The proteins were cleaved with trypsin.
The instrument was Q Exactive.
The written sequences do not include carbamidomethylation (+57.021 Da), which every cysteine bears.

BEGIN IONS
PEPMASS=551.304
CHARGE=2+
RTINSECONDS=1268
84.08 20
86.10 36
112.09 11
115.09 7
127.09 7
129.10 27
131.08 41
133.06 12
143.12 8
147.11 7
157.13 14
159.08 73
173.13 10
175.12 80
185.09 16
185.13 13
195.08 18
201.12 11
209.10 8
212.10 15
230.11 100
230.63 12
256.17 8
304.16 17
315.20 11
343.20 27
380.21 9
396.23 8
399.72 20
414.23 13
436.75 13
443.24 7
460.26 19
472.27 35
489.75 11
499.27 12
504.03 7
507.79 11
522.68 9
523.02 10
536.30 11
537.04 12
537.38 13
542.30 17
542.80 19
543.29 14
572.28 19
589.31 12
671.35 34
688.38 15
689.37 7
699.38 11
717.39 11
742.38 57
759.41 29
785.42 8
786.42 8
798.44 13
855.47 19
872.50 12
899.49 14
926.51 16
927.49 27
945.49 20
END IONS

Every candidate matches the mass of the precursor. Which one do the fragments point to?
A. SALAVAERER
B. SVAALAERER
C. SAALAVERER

SAALAVERER, listed as C. Tally of matched b and y ions: 13 for A, 8 for B and 17 for C.

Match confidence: confident, 99%
Annotated peaks: {"175.12": "y1", "304.16": "y2", "460.26": "y3", "589.31": "y4", "688.38": "y5", "759.41": "y6", "380.21": "y6^2+", "872.50": "y7", "436.75": "y7^2+", "472.27": "y8^2+", "507.79": "y9^2+", "159.08": "b2", "230.11": "b3", "343.20": "b4", "414.23": "b5", "798.44": "b8", "927.49": "b9", "443.24": "y3-NH3", "572.28": "y4-NH3", "671.35": "y5-NH3", "742.38": "y6-NH3", "855.47": "y7-NH3", "926.51": "y8-NH3", "212.10": "b3-H2O", "396.23": "b5-H2O", "131.08": "a2", "315.20": "a4", "542.30": "prec-H2O^2+", "157.13": "AL-CO internal", "185.13": "AL internal", "256.17": "AAL internal", "86.10": "imm L/I", "112.09": "imm R-NH3", "542.80": "prec-H2O^2+ isotope"}